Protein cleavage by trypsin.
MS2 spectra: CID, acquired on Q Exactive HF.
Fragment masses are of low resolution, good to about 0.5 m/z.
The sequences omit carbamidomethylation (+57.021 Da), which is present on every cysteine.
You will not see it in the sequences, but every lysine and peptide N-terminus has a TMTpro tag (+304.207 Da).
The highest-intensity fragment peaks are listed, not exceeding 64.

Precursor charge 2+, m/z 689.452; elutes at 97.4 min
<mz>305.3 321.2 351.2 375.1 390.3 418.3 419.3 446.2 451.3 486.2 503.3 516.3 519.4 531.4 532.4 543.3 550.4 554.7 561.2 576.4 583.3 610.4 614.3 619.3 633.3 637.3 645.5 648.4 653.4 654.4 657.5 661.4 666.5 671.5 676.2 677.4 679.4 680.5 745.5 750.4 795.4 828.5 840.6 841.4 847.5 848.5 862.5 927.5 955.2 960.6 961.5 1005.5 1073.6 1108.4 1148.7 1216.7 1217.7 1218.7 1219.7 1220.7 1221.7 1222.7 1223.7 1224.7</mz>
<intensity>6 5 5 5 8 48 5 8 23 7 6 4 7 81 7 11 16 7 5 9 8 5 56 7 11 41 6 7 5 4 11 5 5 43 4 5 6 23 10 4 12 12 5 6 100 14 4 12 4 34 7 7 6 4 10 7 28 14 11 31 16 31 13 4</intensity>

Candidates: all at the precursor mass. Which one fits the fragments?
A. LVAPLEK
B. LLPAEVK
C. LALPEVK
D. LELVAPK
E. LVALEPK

Best fit: B
The b and y ions that match come to 4 for A, 10 for B, 7 for C, 5 for D and 5 for E.

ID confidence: high
Assignments: a(1) (390.3) | b(1) (418.3) | b(1) isotope (419.3) | y(1) (451.3) | a(2) (503.3) | b(2) (531.4) | y(2) (550.4) | b(3)-H2O (610.4) | y(3)-H2O (661.4) | y(3) (679.4) | precursor-H2O++ (680.5) | y(4) (750.4) | b(5) (828.5) | y(5) (847.5) | y(5) isotope (848.5) | b(6) (927.5) | y(6) (960.6) | y(6) isotope (961.5)